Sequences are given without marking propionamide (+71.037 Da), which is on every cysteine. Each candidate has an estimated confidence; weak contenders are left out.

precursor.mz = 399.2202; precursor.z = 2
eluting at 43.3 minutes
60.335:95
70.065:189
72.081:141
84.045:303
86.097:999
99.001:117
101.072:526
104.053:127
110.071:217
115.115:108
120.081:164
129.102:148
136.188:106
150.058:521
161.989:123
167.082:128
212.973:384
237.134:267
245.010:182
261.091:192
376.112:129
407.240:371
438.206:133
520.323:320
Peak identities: 150.058 is y_1 | 237.134 is b_2 | 407.240 is b_4 | 520.323 is b_5 | 261.091 is y_2-NH3 | 72.081 is imm(V) | 84.045 is imm(Q-NH3) | 86.097 is imm(L/I) | 101.072 is imm(Q) | 104.053 is imm(M) | 110.071 is imm(H)
Leading candidate: HVIGLQM
Est. probability: 95%
Modifications: none
Molecular formula: C35H60N10O9S
Precursor error: -0.9 ppm
Share of listed intensity explained: 67%
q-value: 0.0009
Peptide ends: one end was not made by the enzyme

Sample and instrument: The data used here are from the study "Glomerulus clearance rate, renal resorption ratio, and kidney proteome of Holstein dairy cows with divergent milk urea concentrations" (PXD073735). Taxon: Bos taurus. Experimental condition: strain: German Holstein; material: kidney cortex and medulla; medium: total mixed ration, 15% crude protein. enzyme=trypsin. The experiment used Q Exactive HF as its mass spectrometer.